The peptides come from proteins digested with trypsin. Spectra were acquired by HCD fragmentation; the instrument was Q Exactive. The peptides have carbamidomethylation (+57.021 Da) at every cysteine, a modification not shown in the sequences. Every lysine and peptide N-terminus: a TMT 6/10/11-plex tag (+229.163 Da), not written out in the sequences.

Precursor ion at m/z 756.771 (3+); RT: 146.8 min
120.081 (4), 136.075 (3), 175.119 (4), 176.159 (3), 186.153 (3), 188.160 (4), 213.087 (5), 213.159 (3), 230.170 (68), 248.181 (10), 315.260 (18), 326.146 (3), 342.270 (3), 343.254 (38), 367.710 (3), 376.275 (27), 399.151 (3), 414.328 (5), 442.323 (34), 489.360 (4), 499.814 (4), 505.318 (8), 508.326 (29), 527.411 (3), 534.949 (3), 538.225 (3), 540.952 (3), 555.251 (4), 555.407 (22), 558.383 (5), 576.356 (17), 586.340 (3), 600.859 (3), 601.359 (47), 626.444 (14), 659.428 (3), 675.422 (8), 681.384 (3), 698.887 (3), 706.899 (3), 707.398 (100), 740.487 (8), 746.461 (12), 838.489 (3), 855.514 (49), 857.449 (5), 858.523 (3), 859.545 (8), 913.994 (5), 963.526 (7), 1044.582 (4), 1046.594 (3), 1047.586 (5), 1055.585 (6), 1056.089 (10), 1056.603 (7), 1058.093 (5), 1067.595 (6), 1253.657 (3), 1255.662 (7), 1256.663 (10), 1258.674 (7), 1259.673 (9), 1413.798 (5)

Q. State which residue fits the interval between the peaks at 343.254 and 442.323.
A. Taking the difference yields 99.069, in agreement with valine (V), residue mass 99.068.

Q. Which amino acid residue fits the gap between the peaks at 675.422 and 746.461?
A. gap=71.039; residue=alanine (A); residue mass=71.037

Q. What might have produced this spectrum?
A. IVLANDPDADRLAVAEK, almost certain, 99%

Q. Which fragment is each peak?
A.
y11²⁺ 707.398
whole tag 230.170
b6 855.514
y9²⁺ 601.359
b1 343.254
b2 442.323
y7²⁺ 508.326
y1 376.275
b3 555.407
a1 315.260
y3 576.356
b4 626.444
y5 746.461
y4 675.422
b5 740.487
y6 859.545
y2 505.318
y16²⁺ 963.526
b8 1067.595
y15²⁺ 913.994
y14²⁺ 857.449
DP internal 213.087
a2 414.328
y11 1413.798
y7-NH3²⁺ 499.814
PDADR internal 555.251
a3 527.411
b6-NH3 838.489
VL internal 213.159
y11-NH3²⁺ 698.887
DPDA internal 399.151
b10 1253.657

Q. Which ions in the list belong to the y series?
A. y1, y2, y3, y4, y5, y6, y7, y9, y11, y14, y15 and y16.

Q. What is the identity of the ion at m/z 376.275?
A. The peak at m/z 376.275 belongs to y1, i.e. the last residue (K), charge 1+.

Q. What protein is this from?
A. Phosphopentomutase (PGM2, Q96G03), residues 317 to 333.